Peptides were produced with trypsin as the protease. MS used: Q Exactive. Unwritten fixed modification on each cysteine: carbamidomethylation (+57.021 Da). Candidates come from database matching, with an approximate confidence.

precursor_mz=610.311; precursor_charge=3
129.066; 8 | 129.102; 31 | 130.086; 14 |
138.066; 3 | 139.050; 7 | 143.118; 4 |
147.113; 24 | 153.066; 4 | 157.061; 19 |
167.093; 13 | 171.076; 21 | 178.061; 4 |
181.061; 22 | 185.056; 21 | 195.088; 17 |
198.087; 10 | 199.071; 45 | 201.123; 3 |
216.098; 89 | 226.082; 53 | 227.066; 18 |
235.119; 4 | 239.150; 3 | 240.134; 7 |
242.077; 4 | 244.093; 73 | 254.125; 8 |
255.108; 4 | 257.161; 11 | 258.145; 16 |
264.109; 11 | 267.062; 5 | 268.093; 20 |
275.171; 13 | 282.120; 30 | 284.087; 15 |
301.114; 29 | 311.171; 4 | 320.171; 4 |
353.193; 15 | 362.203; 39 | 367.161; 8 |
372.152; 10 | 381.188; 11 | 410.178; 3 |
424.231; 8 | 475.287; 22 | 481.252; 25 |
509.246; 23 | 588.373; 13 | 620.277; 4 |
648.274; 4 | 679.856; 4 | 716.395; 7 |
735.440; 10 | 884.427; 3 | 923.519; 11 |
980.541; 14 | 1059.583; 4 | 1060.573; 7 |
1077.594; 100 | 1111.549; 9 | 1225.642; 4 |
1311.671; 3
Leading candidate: NEGAVSGHPGSTFLLSQK
Estimated confidence: 99%
Molecular formula: C79H125N23O27; Backbone bonds with an ion: 13 of 17; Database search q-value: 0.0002; Observed mass: 1827.911 Da; Residues whose order the peaks leave open: N1-E2, S6-H8, S11-T12
Marked peaks: internal GA 129.07 | y1-H2O 129.10 | y1-NH3 130.09 | y1 147.11 | internal GH-CO 167.09 | internal GH 195.09 | internal LS 201.12 | a2 216.10 | b2-H2O 226.08 | b2-NH3 227.07 | internal HP 235.12 | b2 244.09 | y2-H2O 257.16 | y2-NH3 258.15 | internal SGH-H2O 264.11 | y2 275.17 | internal SGH 282.12 | b3-NH3 284.09 | b3 301.11 | y3 362.20 | b4 372.15 | internal VSGH 381.19 | y4 475.29 | y5 588.37 | y13(2+) 679.86 | y6 735.44 | y8 923.52 | y9 980.54 | y10-H2O 1059.58 | y10-NH3 1060.57 | y10 1077.59